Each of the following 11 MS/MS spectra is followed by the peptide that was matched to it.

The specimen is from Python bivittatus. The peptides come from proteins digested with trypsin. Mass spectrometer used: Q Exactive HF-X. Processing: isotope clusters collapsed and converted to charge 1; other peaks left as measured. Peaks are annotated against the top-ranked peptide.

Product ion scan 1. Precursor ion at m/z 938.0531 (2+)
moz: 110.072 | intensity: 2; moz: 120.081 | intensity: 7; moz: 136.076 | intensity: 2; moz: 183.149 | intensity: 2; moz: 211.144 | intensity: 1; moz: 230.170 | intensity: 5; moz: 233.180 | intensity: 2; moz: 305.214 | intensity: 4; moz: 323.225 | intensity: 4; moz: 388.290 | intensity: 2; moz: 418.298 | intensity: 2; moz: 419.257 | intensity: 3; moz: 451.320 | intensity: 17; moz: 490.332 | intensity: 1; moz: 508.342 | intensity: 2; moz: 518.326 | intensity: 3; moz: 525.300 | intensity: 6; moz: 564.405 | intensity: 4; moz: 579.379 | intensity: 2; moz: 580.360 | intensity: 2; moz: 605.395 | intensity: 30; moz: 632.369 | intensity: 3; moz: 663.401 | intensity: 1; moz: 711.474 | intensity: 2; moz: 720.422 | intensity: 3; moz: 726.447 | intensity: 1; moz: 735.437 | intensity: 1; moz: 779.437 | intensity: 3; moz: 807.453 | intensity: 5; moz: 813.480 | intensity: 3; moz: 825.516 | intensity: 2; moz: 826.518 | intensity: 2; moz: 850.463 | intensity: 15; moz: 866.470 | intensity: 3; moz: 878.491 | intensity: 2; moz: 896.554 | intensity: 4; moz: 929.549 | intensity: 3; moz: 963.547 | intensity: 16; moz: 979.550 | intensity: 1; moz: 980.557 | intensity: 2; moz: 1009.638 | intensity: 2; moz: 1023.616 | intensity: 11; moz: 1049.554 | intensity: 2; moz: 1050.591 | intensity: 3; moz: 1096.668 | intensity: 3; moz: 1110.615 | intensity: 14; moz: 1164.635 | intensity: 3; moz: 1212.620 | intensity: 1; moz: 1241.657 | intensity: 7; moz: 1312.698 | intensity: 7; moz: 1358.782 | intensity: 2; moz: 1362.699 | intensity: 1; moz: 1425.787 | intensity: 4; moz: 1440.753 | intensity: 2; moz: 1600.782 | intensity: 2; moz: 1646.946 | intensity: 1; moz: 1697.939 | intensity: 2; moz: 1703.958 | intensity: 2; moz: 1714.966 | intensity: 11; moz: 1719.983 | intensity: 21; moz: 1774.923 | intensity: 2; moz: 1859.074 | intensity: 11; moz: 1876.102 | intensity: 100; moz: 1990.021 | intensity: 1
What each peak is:
Imm-F 120.081
tag ion 305.214
b1 419.257
y1 451.320
a2 490.332
b2 518.326
y2 564.405
b3 632.369
y3 711.474
y10-NH3^2+ 720.422
b4 779.437
y4 825.516
b5 866.470
y5 896.554
b6 979.550
y6 1009.638
b7 1050.591
y7 1096.668
b8 1164.635
Putative peptide: (tmtpro)-NVNFSLANFLK(tmtpro) (0.99)
Species: Python bivittatus

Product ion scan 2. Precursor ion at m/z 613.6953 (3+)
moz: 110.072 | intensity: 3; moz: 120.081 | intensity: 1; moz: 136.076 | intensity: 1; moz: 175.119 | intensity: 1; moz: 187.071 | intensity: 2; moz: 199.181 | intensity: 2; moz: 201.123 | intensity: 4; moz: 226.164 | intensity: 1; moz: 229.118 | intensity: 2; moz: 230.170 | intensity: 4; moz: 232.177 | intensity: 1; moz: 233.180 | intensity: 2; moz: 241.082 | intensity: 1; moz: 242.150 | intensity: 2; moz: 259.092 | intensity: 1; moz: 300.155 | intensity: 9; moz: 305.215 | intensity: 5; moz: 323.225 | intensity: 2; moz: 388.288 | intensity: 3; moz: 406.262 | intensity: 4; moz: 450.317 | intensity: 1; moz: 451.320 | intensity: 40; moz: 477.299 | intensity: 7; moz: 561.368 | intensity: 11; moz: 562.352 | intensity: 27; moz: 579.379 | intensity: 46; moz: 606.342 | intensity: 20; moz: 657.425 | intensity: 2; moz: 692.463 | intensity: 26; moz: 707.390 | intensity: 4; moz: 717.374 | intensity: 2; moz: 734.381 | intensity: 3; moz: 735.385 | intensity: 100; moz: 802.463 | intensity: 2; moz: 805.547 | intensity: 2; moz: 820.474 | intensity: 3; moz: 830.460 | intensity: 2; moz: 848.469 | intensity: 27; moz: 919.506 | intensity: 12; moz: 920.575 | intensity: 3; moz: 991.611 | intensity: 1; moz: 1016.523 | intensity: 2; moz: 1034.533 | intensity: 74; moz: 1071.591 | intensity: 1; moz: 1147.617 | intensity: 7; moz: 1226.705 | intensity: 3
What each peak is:
internal AD 187.071
internal DI-CO 201.123
y1^2+ 226.164
internal DI 229.118
internal EE-H2O 241.082
internal IQ 242.150
internal EE 259.092
internal IAD 300.155
tag ion 305.215
b1 406.262
y1 451.320
b2 477.299
y2-H2O 561.368
y2-NH3 562.352
y2 579.379
b3 606.342
y3 692.463
a4 707.390
b4-H2O 717.374
b4 735.385
y4 805.547
a5 820.474
b5-H2O 830.460
b5 848.469
b6 919.506
y5 920.575
y6 991.611
b7-H2O 1016.523
b7 1034.533
b8 1147.617
Putative peptide: (tmtpro)-TAEEIADIIQK(tmtpro) (0.99)
Species: Python bivittatus

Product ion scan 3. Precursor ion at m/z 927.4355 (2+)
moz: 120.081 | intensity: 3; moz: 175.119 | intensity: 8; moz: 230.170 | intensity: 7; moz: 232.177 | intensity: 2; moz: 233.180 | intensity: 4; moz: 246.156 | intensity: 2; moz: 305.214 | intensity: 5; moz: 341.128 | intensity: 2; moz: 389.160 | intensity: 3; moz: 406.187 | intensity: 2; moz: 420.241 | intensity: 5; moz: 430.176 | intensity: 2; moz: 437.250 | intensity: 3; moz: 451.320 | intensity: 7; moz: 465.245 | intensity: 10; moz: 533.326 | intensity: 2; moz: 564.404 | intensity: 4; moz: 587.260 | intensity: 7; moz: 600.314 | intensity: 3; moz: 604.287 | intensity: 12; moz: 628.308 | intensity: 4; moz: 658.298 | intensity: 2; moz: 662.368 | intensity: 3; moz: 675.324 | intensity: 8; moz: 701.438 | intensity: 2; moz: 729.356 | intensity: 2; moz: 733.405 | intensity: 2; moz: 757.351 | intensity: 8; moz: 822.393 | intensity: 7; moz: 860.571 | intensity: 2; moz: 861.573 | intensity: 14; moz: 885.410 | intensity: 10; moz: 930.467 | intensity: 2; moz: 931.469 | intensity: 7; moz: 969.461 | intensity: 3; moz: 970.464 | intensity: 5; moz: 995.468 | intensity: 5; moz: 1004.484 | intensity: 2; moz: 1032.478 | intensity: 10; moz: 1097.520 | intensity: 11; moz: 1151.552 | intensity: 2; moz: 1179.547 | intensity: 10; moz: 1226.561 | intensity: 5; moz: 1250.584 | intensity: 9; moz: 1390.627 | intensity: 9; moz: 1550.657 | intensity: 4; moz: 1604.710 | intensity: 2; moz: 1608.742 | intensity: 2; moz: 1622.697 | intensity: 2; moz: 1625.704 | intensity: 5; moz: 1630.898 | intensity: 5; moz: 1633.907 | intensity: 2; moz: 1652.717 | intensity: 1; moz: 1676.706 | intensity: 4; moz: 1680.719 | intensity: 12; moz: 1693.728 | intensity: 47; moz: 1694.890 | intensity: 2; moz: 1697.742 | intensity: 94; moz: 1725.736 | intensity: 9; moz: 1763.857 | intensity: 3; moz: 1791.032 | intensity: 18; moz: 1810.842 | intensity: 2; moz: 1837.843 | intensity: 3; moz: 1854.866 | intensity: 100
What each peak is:
Imm-F 120.081
y1 175.119
y2 246.156
tag ion 305.214
y3-NH3 389.160
y3 406.187
internal APTC(cam) 430.176
a1 437.250
b1 465.245
y5-NH3 587.260
a2 600.314
y5 604.287
b2 628.308
y6-NH3 658.298
y6 675.324
a3 729.356
b3 757.351
y7 822.393
b4 885.410
y8 969.461
a5 1004.484
b5 1032.478
y9 1097.520
a6 1151.552
b6 1179.547
y10 1226.561
b7 1250.584
Putative peptide: (tmtpro)-C(cam)YEQFFAPTC(cam)AR (0.99)
Species: Python bivittatus

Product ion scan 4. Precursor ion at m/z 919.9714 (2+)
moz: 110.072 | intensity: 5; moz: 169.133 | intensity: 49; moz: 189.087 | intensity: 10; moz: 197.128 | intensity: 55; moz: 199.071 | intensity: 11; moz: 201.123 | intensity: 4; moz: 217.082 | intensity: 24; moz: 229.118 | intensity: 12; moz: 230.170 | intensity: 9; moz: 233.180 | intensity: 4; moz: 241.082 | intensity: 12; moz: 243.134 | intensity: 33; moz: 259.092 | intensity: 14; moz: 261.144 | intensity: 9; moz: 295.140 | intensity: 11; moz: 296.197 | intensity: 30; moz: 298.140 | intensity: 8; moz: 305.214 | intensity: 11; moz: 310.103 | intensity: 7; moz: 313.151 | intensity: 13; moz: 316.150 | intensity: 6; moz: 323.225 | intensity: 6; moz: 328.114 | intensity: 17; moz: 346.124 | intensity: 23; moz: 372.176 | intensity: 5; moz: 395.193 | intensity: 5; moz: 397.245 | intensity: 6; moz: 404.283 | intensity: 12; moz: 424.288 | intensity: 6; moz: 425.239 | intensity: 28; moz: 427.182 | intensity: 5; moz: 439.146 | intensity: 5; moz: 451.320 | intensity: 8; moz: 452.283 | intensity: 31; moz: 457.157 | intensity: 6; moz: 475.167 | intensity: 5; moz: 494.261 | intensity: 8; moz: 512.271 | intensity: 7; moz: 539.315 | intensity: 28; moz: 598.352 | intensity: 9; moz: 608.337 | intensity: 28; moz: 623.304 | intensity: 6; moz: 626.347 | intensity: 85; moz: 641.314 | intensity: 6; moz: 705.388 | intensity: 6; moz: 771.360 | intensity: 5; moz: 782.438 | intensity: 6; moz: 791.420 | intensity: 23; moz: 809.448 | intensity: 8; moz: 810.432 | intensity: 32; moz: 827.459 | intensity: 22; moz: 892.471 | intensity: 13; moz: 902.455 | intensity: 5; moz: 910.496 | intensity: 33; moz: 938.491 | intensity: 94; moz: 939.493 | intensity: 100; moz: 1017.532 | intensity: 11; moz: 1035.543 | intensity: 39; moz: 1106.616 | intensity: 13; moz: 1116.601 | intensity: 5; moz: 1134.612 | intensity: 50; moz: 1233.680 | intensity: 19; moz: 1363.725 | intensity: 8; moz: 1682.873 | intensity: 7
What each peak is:
internal PV-CO 169.133
internal ES-CO 189.087
internal PV 197.128
internal ES-H2O 199.071
internal VE-CO 201.123
internal ES 217.082
internal VE 229.118
internal EE-H2O 241.082
y2-H2O 243.134
internal EE 259.092
y2 261.144
internal PSQ-H2O 295.140
internal PVV 296.197
internal VES-H2O 298.140
tag ion 305.214
internal PSQ 313.151
internal VES 316.150
internal ESE-H2O 328.114
internal ESE 346.124
y3-H2O 372.176
a1 424.288
internal PVVE 425.239
b1 452.283
internal ESEE 475.167
internal PVVES 512.271
b2 539.315
a3 598.352
b3-H2O 608.337
b3 626.347
internal PVVESE 641.314
b4-H2O 705.388
a5 782.438
b5 810.432
a6 910.496
b6 938.491
b6 iso1 939.493
b7-H2O 1017.532
b7 1035.543
a8 1106.616
b8-H2O 1116.601
b8 1134.612
b9 1233.680
Putative peptide: (tmtpro)-FSSPSQPVVESEEL (0.99)
Species: Python bivittatus

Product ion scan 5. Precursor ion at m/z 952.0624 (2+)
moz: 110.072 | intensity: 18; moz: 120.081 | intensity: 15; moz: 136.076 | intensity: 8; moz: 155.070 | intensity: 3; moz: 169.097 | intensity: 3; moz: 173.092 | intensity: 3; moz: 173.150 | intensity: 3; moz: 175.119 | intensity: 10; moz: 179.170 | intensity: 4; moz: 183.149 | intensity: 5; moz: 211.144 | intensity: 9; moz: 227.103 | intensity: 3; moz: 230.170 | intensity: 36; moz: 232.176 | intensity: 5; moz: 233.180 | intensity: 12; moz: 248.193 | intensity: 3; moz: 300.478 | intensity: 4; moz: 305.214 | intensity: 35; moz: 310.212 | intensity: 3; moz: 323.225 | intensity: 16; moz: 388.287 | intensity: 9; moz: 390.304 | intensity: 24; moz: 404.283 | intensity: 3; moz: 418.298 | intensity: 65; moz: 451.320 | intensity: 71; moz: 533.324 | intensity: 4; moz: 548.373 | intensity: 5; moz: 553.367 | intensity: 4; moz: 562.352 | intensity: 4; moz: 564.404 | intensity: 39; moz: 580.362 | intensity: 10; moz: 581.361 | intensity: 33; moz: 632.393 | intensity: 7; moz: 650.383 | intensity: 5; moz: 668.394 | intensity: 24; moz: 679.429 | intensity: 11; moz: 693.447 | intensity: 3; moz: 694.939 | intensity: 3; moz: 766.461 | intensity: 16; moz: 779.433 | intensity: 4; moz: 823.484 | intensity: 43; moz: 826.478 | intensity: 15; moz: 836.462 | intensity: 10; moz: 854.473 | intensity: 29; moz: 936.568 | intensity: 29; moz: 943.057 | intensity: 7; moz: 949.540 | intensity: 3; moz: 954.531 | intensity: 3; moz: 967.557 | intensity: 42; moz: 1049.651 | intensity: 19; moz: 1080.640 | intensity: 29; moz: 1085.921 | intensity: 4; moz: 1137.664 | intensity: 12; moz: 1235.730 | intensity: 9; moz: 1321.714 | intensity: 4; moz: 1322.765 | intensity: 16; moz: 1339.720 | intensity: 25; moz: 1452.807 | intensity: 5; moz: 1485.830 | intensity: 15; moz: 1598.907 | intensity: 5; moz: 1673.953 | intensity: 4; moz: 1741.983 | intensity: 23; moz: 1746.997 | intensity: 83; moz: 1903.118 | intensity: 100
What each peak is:
Imm-Y 136.076
tag ion 305.214
a1 390.304
b1 418.298
y1 451.320
a2 553.367
y2 564.404
b2 581.361
b3-H2O 650.383
b3 668.394
y3 679.429
y4 766.461
y5 823.484
a4 826.478
b4-H2O 836.462
b4 854.473
y6 936.568
precursor-H2O^2+ 943.057
b5-H2O 949.540
b5 967.557
y7 1049.651
b6 1080.640
b7 1137.664
y8 1235.730
b9-H2O 1321.714
y9 1322.765
b9 1339.720
b10 1452.807
y10 1485.830
precursor 1903.118
Putative peptide: (tmtpro)-LYSWLLGSDIK(tmtpro) (0.99)
Species: Python bivittatus

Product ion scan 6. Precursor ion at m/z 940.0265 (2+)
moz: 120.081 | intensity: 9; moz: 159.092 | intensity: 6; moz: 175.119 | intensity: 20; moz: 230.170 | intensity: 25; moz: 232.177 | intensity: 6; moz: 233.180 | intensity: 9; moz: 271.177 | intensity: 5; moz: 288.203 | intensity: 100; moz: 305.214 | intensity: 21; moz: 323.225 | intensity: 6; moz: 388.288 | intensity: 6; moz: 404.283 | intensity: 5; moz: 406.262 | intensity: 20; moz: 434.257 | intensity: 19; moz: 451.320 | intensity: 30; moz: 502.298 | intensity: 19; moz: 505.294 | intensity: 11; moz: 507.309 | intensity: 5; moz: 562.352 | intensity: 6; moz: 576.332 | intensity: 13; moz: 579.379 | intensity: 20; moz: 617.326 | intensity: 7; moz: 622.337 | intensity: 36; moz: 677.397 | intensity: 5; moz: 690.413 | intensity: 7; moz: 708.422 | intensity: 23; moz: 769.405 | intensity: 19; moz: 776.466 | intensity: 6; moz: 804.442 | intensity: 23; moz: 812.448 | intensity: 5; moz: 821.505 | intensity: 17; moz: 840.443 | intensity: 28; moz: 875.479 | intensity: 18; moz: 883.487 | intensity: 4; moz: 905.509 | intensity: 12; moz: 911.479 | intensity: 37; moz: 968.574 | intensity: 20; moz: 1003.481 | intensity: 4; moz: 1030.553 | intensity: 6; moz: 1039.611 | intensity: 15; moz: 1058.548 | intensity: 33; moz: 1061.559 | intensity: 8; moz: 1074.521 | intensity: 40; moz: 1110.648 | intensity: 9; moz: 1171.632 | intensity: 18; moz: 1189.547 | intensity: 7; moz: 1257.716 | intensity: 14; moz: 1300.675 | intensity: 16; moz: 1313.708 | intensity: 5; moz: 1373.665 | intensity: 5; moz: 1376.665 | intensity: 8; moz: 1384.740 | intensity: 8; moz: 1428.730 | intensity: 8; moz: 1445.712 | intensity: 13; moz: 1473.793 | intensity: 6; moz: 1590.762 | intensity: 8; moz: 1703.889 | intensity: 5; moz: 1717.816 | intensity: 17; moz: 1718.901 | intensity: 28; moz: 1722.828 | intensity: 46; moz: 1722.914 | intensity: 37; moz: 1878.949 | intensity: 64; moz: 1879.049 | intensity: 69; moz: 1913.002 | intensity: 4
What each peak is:
Imm-F 120.081
tag ion 305.214
b1 406.262
y1 451.320
b2 507.309
y2-NH3 562.352
y2 579.379
b3 622.337
y3-H2O 690.413
y3 708.422
b4 769.405
a5 812.448
y4 821.505
b5 840.443
a6 883.487
b6 911.479
y5 968.574
a7 1030.553
y6 1039.611
b7 1058.548
y7 1110.648
b8 1171.632
y8 1257.716
b9 1300.675
b10 1428.730
y10 1473.793
precursor 1879.049
Putative peptide: (tmtpro)-TTDFAAFLEQK(tmtpro) (0.99)
Species: Python bivittatus

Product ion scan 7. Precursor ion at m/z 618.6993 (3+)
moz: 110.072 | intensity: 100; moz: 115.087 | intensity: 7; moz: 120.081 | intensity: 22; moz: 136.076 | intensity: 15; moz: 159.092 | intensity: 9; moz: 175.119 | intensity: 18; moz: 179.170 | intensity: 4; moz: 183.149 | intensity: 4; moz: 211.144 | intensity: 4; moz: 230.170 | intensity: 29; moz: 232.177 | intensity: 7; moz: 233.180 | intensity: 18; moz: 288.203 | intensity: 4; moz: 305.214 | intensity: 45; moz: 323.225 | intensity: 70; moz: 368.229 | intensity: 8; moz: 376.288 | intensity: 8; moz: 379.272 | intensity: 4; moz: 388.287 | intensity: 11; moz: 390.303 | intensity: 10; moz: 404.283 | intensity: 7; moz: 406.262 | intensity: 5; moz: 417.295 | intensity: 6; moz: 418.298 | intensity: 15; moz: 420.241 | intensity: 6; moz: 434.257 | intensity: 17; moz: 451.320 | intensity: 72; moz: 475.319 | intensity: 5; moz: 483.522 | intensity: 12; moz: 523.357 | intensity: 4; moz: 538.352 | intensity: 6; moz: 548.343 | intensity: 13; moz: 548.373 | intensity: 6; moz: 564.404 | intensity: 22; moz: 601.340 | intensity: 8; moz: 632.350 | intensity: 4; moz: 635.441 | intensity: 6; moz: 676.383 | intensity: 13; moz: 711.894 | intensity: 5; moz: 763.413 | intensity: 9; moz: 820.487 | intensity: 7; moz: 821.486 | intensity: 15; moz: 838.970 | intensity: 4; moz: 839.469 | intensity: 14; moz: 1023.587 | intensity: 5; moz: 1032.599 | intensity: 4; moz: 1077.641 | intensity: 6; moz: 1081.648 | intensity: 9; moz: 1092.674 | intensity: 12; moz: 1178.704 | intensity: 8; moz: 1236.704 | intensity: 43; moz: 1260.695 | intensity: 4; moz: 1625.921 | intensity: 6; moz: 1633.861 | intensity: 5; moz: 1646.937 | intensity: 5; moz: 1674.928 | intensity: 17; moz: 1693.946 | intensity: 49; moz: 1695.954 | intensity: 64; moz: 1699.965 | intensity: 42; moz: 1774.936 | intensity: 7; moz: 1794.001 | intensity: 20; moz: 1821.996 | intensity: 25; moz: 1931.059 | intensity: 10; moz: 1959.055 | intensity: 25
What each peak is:
tag ion 305.214
a1 406.262
b1 434.257
y1 451.320
y2 564.404
b3 676.383
b4 763.413
b6 1032.599
y7 1178.704
Putative peptide: (tmtpro)-ELESLREELK(tmtpro) (0.90)
Species: Python bivittatus

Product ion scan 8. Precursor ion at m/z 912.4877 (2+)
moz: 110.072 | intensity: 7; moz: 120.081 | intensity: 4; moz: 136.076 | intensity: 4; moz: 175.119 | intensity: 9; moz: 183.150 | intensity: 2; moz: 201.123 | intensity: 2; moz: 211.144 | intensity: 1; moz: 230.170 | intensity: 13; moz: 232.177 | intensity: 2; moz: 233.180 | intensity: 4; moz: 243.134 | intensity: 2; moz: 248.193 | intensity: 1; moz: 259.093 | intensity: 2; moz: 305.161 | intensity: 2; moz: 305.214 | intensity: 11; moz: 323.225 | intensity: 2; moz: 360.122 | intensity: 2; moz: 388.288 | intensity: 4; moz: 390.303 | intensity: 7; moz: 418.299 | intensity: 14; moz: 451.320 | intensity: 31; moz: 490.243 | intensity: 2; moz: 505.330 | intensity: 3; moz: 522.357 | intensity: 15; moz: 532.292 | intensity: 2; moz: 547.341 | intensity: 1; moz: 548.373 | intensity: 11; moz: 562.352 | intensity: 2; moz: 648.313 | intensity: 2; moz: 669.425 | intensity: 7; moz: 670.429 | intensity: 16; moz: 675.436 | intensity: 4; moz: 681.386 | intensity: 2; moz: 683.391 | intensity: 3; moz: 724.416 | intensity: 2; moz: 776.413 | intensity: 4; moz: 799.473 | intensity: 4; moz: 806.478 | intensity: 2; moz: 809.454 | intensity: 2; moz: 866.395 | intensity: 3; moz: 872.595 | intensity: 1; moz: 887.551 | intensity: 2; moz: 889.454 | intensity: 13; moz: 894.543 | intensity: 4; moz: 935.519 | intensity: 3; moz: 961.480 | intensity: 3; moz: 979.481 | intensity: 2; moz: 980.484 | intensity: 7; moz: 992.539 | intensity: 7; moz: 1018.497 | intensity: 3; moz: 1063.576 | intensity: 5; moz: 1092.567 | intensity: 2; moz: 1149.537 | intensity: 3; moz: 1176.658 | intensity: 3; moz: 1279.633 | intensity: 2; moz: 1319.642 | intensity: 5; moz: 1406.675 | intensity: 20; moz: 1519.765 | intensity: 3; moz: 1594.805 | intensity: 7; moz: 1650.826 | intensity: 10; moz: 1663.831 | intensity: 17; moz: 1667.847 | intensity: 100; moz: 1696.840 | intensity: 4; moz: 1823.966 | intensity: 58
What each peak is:
Imm-F 120.081
Imm-Y 136.076
y1 175.119
y2-NH3 305.161
tag ion 305.214
a1 390.303
b1 418.299
b2 505.330
b3 562.352
y4 648.313
b4 675.436
b5 806.478
y7 889.454
b6 935.519
b7 992.539
y8 1018.497
b8 1063.576
y9 1149.537
b9 1176.658
y11 1319.642
y12 1406.675
precursor 1823.966
Putative peptide: (tmtpro)-ISGLMEGALYYFR (0.99)
Species: Python bivittatus

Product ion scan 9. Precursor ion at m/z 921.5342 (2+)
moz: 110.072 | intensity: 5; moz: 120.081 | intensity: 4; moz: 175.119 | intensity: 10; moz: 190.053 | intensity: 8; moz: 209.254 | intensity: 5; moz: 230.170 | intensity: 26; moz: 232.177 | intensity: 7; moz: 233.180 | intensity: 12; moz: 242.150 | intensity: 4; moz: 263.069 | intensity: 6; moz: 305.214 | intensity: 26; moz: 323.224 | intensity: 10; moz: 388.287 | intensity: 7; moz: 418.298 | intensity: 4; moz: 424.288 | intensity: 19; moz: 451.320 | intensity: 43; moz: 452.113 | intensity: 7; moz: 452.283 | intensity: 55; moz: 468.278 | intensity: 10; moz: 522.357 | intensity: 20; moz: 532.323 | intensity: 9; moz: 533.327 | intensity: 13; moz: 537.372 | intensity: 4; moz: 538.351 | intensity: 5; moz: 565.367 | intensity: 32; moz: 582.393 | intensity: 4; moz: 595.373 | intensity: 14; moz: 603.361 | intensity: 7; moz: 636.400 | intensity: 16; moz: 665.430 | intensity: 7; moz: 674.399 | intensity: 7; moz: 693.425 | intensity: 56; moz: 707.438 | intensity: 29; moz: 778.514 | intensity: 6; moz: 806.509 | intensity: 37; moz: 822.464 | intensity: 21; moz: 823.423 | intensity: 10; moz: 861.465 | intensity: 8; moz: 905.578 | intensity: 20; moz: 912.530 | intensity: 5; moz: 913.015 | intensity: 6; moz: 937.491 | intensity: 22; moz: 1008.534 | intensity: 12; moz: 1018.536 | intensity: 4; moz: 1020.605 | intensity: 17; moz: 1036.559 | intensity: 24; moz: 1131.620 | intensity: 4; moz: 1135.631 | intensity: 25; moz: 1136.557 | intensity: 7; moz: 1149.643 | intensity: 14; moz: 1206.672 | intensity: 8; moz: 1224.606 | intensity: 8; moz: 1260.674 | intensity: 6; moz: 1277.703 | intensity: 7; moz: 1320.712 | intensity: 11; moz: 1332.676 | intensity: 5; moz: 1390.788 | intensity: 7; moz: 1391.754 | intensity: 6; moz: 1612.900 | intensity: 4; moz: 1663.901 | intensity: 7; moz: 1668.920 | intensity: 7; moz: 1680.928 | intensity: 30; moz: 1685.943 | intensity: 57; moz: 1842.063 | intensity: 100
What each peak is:
Imm-F 120.081
internal LQ 242.150
tag ion 305.214
a1 424.288
y1 451.320
b1 452.283
y2 522.357
a2 537.372
b2 565.367
y3 636.400
a3 665.430
b3 693.425
y4 707.438
a4 778.514
b4 806.509
y5 822.464
b5 905.578
precursor-H2O^2+ 912.530
precursor-NH3^2+ 913.015
y6 937.491
b6 1020.605
y7 1036.559
b7 1135.631
y8 1149.643
b8 1206.672
y9-NH3 1260.674
y9 1277.703
b9 1320.712
y10 1390.788
b10 1391.754
precursor 1842.063
Putative peptide: (tmtpro)-FLQIVDDANAK(tmtpro) (0.99)
Species: Python bivittatus

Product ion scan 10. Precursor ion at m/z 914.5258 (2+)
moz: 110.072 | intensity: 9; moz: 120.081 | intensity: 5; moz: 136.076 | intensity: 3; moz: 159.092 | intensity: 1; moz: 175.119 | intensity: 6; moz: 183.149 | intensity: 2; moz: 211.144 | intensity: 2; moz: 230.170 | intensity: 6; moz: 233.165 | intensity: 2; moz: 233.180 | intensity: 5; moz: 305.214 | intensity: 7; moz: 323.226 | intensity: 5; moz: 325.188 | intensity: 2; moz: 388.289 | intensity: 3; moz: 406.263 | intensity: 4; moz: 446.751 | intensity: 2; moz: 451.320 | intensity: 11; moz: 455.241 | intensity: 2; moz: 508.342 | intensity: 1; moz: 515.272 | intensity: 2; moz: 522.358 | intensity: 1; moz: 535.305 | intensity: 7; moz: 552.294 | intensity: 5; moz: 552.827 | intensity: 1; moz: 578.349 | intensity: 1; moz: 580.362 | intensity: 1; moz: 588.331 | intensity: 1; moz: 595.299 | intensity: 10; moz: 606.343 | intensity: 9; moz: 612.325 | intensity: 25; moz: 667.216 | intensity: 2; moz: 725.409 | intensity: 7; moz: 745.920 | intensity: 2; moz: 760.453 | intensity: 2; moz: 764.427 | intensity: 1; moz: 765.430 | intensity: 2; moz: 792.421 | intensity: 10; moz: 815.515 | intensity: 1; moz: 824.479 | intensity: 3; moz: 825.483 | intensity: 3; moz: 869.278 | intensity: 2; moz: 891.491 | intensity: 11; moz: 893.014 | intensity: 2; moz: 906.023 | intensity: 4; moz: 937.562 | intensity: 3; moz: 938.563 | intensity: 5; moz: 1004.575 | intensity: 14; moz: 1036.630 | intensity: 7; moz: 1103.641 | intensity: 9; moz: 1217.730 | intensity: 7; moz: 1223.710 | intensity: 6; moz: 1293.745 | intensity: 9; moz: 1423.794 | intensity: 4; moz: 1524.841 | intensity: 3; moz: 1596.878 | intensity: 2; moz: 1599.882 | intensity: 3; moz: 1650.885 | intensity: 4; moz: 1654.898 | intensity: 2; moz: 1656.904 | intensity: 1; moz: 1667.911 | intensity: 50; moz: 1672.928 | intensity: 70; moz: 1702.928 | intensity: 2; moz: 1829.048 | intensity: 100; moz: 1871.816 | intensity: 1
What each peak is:
Imm-W 159.092
y1 175.119
tag ion 305.214
b1 406.263
y4 515.272
b2 535.305
a3 578.349
b3-H2O 588.331
y5-NH3 595.299
b3 606.343
y5 612.325
y6 725.409
a4 764.427
b4 792.421
y7 824.479
y7 iso1 825.483
b5 891.491
y8 937.562
b6 1004.575
y9 1036.630
b7 1103.641
y11 1293.745
Putative peptide: (tmtpro)-TEAWVLVLPPWGR (0.99)
Species: Python bivittatus

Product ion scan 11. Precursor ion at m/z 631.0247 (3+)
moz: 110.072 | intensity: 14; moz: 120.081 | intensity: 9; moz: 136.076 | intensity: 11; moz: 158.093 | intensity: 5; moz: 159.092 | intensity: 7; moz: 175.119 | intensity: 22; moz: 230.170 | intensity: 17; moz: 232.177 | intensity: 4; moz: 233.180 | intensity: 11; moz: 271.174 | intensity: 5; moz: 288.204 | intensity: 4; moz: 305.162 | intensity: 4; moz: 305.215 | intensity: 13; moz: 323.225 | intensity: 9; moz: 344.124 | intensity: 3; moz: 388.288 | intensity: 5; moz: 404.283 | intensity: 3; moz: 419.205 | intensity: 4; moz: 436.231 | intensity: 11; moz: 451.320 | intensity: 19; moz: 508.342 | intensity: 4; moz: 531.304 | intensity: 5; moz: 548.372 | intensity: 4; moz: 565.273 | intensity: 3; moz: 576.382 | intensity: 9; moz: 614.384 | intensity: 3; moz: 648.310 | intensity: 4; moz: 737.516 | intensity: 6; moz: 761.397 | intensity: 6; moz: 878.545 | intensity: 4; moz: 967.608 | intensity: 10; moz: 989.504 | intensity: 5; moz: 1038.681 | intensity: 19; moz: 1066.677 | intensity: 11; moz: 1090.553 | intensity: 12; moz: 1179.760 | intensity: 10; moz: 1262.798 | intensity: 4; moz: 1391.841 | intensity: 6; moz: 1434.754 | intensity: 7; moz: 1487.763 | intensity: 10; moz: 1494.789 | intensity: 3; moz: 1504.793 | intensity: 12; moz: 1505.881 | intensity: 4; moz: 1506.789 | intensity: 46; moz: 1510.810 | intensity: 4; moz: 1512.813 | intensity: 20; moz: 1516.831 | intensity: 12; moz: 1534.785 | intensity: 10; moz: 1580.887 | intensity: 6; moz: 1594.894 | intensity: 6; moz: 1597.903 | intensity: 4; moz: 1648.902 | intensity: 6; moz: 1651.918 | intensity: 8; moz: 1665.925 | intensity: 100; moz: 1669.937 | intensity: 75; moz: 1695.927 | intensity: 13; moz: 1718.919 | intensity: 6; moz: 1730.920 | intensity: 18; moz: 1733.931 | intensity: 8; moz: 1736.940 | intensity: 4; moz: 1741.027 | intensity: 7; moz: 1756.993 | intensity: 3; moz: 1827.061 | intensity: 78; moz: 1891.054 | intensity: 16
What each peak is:
Imm-F 120.081
y1-NH3 158.093
y1 175.119
y2-NH3 305.162
tag ion 305.215
y3-NH3 419.205
y3 436.231
y4 565.273
y5-CH4SO 648.310
b1 737.516
y6-CH4SO 761.397
b3 967.608
y8-CH4SO 989.504
a4 1038.681
b4 1066.677
y9-CH4SO 1090.553
b5 1179.760
b6-CH4SO 1262.798
b7-CH4SO 1391.841
b8-CH4SO 1505.881
precursor 1891.054
Putative peptide: (tmtpro)-K(tmtpro)TEVLM(ox)ENFR (0.90)
Species: Python bivittatus